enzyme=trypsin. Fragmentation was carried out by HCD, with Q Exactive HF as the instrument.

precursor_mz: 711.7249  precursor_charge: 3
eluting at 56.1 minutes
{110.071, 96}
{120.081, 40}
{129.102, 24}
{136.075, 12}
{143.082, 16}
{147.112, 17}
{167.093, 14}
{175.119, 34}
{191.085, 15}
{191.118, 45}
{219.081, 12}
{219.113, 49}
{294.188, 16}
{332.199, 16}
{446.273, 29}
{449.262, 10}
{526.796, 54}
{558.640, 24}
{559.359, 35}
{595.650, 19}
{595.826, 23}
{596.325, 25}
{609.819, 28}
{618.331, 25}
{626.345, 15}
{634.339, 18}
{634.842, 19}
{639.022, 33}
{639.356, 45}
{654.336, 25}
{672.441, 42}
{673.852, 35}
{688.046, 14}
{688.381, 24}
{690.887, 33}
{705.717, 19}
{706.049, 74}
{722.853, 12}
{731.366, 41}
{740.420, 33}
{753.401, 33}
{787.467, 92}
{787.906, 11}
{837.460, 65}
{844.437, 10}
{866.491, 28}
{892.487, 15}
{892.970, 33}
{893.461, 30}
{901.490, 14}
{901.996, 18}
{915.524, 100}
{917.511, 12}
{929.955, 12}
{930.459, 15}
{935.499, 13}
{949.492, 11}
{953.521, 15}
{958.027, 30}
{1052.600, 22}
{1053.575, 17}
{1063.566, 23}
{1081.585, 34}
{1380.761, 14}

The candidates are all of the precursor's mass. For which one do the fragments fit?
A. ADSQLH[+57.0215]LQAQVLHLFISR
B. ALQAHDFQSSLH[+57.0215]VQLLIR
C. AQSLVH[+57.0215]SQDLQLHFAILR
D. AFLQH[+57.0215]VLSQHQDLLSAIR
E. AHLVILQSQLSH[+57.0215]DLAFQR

Result: D, AFLQH[+57.0215]VLSQHQDLLSAIR. Compare the matched b and y ions: 2 for A, 1 for B, 1 for C, 27 for D and 1 for E.

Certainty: 90%
Labelled peaks: 175.119 [y1], 446.273 [y4], 559.359 [y5], 672.441 [y6], 787.467 [y7], 915.524 [y8], 1052.600 [y9], 526.796 [y9(2+)], 634.339 [y11(2+)], 1380.761 [y12], 690.887 [y12(2+)], 740.420 [y13(2+)], 837.460 [y14(2+)], 901.490 [y15(2+)], 958.027 [y16(2+)], 639.022 [y16(3+)], 688.046 [y17(3+)], 219.113 [b2], 332.199 [b3], 654.336 [b5], 753.401 [b6], 866.491 [b7], 953.521 [b8], 1081.585 [b9], 609.819 [b10(2+)], 673.852 [b11(2+)], 731.366 [b12(2+)], 787.906 [b13(2+)], 844.437 [b14(2+)], 449.262 [y8-H2O(2+)], 892.487 [y15-H2O(2+)], 892.970 [y15-NH3(2+)], 935.499 [b8-H2O], 1063.566 [b9-H2O], 722.853 [b12-NH3(2+)], 191.118 [a2], 626.345 [a5], 705.717 [p-H2O(3+)], 706.049 [p-NH3(3+)], 110.071 [imm H], 120.081 [imm F], 634.842 [y11(2+) iso1], 639.356 [y16(3+) iso1], 688.381 [y17(3+) iso1], 901.996 [y15(2+) iso1]